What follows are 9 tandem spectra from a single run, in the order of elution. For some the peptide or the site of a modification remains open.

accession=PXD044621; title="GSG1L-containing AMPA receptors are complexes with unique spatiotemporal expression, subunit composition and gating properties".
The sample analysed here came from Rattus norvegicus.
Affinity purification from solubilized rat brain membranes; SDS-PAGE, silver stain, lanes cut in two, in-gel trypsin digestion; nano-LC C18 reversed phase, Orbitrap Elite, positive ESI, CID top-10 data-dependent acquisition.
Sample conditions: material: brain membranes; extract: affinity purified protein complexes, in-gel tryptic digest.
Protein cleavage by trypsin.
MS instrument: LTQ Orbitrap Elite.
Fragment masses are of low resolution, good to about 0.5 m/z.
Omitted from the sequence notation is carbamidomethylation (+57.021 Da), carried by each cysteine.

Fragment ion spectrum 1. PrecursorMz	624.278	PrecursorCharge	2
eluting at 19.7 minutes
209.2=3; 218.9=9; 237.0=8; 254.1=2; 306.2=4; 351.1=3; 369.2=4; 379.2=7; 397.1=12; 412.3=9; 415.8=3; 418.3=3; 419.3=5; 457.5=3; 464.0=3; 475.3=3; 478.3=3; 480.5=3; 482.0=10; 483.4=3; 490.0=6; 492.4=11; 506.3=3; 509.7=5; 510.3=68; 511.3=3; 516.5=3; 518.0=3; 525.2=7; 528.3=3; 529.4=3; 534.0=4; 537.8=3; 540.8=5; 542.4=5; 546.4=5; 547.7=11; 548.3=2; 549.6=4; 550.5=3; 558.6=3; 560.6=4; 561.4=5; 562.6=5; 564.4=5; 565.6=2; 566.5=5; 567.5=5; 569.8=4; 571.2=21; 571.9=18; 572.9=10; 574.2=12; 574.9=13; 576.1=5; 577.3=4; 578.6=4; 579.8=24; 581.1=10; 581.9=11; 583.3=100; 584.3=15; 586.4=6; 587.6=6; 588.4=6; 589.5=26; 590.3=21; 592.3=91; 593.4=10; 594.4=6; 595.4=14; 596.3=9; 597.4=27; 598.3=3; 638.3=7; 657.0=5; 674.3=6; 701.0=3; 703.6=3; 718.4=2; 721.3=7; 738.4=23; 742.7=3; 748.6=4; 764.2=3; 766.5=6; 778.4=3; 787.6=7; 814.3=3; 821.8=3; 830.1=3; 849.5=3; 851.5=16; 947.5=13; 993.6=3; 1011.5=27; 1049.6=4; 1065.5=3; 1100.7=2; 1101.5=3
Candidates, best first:
  [+27.9949]-AHCIQQM[+15.9949]TSK (confidence 85%)
Modified residues: formylation on the N-terminus and oxidation on M7
Explained intensity: 32%
Bond coverage: 7 of 9
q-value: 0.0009
What each peak is:
209.2: a2
369.2: a3
379.2: b3-18
397.1: b3
510.3: b4
511.3: b4 13C
574.9: y9(2+)
592.3: y5-18
593.4: y5-18 13C
638.3: b5
721.3: y6-17
738.4: y6
766.5: b6
851.5: y7
1011.5: y8
1101.5: b9

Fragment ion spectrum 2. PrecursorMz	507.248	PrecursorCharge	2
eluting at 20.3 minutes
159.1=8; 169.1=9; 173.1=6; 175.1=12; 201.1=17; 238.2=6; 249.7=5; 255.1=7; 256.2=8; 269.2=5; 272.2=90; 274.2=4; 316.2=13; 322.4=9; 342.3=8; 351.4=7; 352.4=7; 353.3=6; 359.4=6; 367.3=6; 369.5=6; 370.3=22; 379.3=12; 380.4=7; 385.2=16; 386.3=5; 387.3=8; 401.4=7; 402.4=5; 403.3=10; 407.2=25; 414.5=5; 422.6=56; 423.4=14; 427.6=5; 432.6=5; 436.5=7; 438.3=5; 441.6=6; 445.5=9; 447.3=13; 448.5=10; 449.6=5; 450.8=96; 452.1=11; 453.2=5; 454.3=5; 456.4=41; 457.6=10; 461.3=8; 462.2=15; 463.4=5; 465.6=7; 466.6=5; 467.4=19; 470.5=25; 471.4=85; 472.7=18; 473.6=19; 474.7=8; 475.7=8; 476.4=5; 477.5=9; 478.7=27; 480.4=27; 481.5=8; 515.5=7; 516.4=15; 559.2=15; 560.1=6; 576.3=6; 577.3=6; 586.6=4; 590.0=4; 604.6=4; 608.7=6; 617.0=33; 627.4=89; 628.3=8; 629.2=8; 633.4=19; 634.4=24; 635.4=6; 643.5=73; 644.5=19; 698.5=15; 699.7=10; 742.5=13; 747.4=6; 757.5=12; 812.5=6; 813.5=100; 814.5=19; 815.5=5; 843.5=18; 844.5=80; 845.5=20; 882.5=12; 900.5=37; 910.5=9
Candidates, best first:
  ISN[+0.9840]AEPEPR (confidence 99%)
Modified residues: deamidation on N3
Explained intensity: 34%
Bond coverage: 8 of 8
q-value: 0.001
What each peak is:
173.1: a2
175.1: y1
201.1: b2
272.2: y2
316.2: b3
370.3: b4-17
387.3: b4
401.4: y3
450.8: y8(2+)
516.4: b5
627.4: y5
628.3: y5 13C
698.5: y6
742.5: b7
813.5: y7
814.5: y7 13C
882.5: y8-18
900.5: y8

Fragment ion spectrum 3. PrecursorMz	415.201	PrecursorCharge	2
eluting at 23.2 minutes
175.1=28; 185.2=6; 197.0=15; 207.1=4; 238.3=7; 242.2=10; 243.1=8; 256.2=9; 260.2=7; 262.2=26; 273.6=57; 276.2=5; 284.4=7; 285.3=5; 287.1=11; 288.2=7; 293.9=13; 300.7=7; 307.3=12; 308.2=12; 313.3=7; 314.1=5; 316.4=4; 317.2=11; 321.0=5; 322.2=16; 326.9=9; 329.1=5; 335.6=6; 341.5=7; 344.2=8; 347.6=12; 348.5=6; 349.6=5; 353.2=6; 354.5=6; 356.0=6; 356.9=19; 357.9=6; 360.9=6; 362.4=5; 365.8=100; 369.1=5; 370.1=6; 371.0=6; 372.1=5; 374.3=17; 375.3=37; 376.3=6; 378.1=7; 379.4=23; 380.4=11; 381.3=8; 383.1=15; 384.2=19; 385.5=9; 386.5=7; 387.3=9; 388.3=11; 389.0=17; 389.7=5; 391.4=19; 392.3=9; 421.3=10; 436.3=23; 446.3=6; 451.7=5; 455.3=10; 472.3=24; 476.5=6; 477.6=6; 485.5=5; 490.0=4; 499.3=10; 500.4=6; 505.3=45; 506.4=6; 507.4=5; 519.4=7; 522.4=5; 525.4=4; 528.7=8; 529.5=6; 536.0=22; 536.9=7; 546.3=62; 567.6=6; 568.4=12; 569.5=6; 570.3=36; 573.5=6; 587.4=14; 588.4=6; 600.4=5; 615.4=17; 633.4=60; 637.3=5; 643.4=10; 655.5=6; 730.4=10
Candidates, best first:
  [+27.9949]-APSHFSR (confidence 80%)
What each peak is:
175.1: y1
197.0: b2
256.2: a3
262.2: y2
273.6: y4(2+)
317.2: y5(2+)
365.8: y6(2+)
421.3: b4
546.3: y4
568.4: b5
615.4: y5-18
633.4: y5
637.3: b6-18
730.4: y6

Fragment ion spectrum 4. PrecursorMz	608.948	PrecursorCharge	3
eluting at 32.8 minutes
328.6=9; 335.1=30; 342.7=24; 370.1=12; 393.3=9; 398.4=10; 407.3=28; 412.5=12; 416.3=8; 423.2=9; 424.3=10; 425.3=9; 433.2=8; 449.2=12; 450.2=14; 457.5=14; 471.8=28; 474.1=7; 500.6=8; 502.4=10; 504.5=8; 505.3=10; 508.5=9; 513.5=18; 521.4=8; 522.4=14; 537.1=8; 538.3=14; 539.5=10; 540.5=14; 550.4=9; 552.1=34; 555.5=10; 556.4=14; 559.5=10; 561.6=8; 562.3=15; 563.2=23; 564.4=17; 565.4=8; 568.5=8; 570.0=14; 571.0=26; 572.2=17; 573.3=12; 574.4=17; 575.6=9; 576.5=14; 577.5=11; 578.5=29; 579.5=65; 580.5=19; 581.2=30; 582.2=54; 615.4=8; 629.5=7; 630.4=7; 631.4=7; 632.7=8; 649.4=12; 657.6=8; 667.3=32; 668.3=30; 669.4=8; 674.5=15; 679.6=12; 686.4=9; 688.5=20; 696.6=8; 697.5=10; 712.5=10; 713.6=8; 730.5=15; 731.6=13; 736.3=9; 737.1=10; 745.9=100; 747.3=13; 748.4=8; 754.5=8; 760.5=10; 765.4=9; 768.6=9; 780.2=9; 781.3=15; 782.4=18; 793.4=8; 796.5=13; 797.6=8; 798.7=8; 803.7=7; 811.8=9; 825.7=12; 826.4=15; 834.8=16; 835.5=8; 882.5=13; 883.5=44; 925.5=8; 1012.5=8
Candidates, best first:
  RRELEEETNAFN[+0.9840]CR (confidence 50%)
  RRELEEETN[+0.9840]AFNCR (confidence 45%)
Localization is not certain.
What each peak is (top candidate):
335.1: y2
450.2: y3
471.8: b7(2+)
522.4: b8(2+)
555.5: b4
579.5: b9(2+)
667.3: b5-17
688.5: b11(2+)
745.9: b12(2+)
782.4: y6
883.5: y7
1012.5: y8

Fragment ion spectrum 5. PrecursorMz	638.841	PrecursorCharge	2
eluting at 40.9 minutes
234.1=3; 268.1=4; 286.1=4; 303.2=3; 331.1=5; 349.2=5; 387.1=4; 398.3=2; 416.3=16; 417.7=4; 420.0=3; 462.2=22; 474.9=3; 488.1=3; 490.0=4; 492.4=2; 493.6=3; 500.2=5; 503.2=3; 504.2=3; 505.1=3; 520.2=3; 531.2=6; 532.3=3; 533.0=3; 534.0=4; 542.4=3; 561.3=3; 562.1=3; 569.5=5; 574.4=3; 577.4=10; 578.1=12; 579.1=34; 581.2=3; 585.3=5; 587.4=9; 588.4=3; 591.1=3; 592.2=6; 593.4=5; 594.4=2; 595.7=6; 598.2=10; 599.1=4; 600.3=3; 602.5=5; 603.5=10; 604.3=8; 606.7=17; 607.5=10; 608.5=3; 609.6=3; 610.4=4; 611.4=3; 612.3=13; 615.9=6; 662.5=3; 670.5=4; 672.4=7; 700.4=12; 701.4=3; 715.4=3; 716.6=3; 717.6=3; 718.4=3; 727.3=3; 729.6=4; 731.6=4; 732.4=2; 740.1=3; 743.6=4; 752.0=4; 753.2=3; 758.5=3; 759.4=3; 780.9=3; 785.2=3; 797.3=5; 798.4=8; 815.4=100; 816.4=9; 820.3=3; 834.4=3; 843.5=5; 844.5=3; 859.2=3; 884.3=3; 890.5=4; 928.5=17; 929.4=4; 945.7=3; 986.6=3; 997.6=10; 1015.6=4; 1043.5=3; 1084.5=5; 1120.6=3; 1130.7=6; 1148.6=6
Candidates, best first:
  RTELSIDISS[+27.9949]K (confidence 45%)
  RTELSIDIS[+27.9949]SK (confidence 45%)
Localization is not certain.
What each peak is (top candidate):
331.1: y3-18
349.2: y3
462.2: y4
500.2: b4
577.4: y5
587.4: b5
588.4: b5 13C
700.4: b6
701.4: b6 13C
798.4: b7-17
815.4: b7
816.4: b7 13C
890.5: y8
928.5: b8
929.4: b8 13C
997.6: b9-18
1015.6: b9
1120.6: y10

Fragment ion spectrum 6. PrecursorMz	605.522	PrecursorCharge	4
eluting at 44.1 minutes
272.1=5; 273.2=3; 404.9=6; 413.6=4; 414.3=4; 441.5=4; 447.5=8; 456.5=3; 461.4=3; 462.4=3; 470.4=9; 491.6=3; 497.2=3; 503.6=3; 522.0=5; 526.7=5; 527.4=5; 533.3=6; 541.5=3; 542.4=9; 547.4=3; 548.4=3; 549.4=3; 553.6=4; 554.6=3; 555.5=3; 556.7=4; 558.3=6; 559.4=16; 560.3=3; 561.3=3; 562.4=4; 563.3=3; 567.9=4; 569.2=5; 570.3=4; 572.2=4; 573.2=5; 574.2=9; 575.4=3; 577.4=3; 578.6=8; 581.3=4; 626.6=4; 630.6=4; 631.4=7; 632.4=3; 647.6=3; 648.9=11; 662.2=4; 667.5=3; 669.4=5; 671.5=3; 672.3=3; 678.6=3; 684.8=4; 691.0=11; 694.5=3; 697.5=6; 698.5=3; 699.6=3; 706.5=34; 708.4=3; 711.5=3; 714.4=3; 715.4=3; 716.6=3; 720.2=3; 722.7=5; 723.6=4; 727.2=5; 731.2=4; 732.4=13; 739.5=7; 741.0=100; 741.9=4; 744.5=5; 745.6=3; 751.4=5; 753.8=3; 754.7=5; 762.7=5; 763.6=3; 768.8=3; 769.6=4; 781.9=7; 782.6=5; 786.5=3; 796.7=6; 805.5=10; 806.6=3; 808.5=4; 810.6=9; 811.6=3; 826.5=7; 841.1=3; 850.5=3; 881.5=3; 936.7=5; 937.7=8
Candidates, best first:
  IYHLPDAESD[-18.0106]EDEDFKEQTR (confidence 40%)
  IYHLPDAES[-18.0106]DEDEDFKEQTR (confidence 35%)
  IYHLPDAESDED[-18.0106]EDFKEQTR (confidence 10%)
  IYHLPDAE[-18.0106]SDEDEDFKEQTR (confidence 5%)
Localization is not certain.
What each peak is (top candidate):
414.3: b3
470.4: b8(2+)
527.4: b4
533.3: y4
648.9: y10(2+)
739.5: b6
741.0: y12(2+)
805.5: y13(2+)
808.5: y6
810.6: b7
811.6: b7 13C

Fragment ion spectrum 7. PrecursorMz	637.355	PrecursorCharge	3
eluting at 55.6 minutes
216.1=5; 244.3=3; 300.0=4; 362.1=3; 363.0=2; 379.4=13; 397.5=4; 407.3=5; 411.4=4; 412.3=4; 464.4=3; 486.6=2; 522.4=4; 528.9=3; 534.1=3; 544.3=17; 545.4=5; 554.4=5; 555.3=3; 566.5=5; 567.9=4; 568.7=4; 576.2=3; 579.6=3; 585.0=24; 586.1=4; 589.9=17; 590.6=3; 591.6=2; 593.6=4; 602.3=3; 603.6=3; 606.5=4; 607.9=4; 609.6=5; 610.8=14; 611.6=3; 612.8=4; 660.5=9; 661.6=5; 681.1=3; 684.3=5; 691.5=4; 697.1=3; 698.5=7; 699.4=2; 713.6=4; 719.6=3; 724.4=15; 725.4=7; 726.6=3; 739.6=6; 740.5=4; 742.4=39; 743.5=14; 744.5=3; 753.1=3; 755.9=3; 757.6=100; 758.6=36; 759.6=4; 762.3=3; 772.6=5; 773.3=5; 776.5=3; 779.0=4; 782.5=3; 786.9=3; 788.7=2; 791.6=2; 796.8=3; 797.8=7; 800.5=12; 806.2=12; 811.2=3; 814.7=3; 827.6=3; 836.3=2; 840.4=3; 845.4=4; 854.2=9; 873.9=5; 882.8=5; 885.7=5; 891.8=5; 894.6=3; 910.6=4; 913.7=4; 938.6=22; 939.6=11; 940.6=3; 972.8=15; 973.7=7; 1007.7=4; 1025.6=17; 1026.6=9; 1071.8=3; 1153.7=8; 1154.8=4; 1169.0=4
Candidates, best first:
  [+27.9949]-DRPFPTPVSKPPVFLGK (confidence 85%)
Modified residues: formylation on the N-terminus
Explained intensity: 56%
Bond coverage: 11 of 16
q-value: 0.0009
What each peak is:
464.4: y4
544.3: b4
585.0: y11(2+)
589.9: y16(3+)
660.5: y6
661.6: y6 13C
724.4: b6-18 or b13(2+)
742.4: b6
743.5: b6 13C
757.6: y7
758.6: y7 13C
806.2: y15(2+)
854.2: b15(2+)
885.7: y8
938.6: b8
939.6: b8 13C
972.8: y9
973.7: y9 13C
1025.6: b9
1026.6: b9 13C
1071.8: y10
1153.7: b10
1154.8: b10 13C

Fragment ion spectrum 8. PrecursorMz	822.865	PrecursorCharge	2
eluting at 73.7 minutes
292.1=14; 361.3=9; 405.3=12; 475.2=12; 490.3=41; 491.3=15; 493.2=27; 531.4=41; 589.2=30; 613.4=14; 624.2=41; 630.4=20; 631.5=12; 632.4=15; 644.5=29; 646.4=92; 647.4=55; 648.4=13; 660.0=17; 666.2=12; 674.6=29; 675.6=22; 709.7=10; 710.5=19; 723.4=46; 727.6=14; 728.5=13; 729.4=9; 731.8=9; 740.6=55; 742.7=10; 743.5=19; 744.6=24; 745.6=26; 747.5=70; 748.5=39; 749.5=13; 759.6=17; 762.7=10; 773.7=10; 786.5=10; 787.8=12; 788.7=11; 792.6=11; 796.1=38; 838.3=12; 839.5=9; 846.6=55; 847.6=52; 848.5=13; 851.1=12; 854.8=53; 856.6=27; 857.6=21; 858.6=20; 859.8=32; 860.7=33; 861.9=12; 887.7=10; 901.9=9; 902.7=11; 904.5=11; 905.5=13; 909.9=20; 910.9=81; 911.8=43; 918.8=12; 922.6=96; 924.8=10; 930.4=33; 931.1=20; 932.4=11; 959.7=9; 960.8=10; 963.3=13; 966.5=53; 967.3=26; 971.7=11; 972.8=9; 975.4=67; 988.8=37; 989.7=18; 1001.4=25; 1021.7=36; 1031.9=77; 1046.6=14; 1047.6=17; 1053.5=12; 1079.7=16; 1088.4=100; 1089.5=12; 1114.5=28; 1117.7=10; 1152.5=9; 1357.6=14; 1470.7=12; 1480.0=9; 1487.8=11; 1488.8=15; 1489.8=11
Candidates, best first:
  [+27.9949]-SDFDMVDYLNELR (confidence 30%)
  S[+27.9949]DFDMVDYLNELR (confidence 5%)
Localization is not certain.
What each peak is (top candidate):
475.2: b4-18
493.2: b4
531.4: y4
624.2: b5
644.5: y5
723.4: b6
838.3: b7
904.5: y7-18
905.5: y7-17
922.6: y7
1001.4: b8
1021.7: y8
1114.5: b9
1152.5: y9
1357.6: b11
1470.7: b12

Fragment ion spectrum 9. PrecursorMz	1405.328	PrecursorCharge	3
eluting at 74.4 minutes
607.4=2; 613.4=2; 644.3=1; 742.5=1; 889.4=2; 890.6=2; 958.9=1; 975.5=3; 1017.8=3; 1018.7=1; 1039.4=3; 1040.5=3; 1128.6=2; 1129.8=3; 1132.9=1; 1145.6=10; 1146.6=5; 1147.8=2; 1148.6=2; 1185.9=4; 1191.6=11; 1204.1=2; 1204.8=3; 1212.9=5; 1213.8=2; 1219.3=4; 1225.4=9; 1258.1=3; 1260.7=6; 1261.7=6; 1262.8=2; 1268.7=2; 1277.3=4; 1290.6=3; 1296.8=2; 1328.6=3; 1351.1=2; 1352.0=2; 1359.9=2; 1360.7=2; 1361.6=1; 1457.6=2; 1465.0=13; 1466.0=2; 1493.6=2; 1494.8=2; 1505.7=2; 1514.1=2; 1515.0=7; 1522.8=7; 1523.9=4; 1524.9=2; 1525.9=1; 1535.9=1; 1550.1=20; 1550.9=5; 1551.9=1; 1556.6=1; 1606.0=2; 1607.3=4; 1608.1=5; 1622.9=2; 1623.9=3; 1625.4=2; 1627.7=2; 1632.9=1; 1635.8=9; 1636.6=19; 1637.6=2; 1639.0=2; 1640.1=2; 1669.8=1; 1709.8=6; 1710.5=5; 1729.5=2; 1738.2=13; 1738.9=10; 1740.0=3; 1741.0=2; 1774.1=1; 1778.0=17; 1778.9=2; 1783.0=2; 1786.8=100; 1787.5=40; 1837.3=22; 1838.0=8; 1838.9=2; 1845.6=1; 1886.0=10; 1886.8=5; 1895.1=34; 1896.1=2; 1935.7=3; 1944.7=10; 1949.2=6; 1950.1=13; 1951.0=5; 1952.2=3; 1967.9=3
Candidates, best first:
  LTIVDTPGFGDAVNNFECWKPITDYVDQQ[+0.9840]FEQYFR (confidence 45%)
  LTIVDTPGFGDAVNNFECWKPITDYVDQ[+0.9840]QFEQYFR (confidence 35%)
Localization is not certain.
What each peak is (top candidate):
613.4: y4
1128.6: y8-18
1191.6: y29(3+)
1212.9: y18(2+)
1277.3: y19(2+)
1360.7: y10
1361.6: y10 13C
1465.0: y22(2+)
1515.0: b15
1550.1: y24(2+)
1607.3: y25(2+)
1635.8: y26(2+)
1639.0: y12
1640.1: y12 13C
1738.2: y28(2+)
1837.3: y30(2+)
1950.1: y15